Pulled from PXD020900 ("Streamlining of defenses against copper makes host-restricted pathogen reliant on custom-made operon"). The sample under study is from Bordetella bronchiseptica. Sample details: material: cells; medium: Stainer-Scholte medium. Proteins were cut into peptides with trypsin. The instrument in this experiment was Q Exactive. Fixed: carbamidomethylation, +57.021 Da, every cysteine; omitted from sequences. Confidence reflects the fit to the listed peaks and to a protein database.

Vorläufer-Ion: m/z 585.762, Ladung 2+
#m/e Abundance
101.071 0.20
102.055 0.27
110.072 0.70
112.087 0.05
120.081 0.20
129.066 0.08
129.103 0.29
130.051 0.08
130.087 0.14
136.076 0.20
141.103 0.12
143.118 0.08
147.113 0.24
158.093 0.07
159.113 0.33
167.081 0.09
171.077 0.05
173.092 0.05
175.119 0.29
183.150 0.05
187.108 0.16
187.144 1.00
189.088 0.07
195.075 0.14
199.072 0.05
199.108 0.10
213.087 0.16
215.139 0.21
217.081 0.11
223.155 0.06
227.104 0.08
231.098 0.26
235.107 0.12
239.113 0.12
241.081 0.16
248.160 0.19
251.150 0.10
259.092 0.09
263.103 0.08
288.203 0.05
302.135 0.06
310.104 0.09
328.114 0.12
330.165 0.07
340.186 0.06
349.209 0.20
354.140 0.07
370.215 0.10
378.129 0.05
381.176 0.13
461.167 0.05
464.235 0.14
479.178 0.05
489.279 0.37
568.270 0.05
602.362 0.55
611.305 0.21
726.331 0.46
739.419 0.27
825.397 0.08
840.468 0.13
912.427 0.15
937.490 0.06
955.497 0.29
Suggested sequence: EESVDFDTTK
Reliability: confident, 99%
Also possible: none
Chemical formula: C49H75N11O22; Calculated monoisotopic mass: 1169.5088 Da; Intensity explained: 31%; Bond coverage: 8 of 9; Protein match: site-specific DNA-methyltransferase (adenine-specific) (BB0912, A0A0H3LJK0); Location: 84-93; Neutral mass: 1169.509 Da; Order not fixed by the main ion series: none
Ions assigned: 726.331: y6, 129.103: y1-H2O, 102.055: a1, 231.098: a2, 147.113: y1, 611.305: y5, 120.081: immonium F, 349.209: y3, 248.160: y2, 241.081: b2-H2O, 912.427: y8, 130.087: y1-NH3, 464.235: y4, 328.114: b3-H2O, 259.092: b2, 825.397: y7, 302.135: int SVD, 378.129: int DFD, 479.178: int DFDT
Probably co-isolated: TLDTHLSNIR, charge 2, m/z 585.32; its peaks: 175.119: y1, 215.139: b2, 288.203: y2, 330.165: b3, 489.279: y4, 568.270: b5, 602.362: y5, 739.419: y6, 840.468: y7, 955.497: y8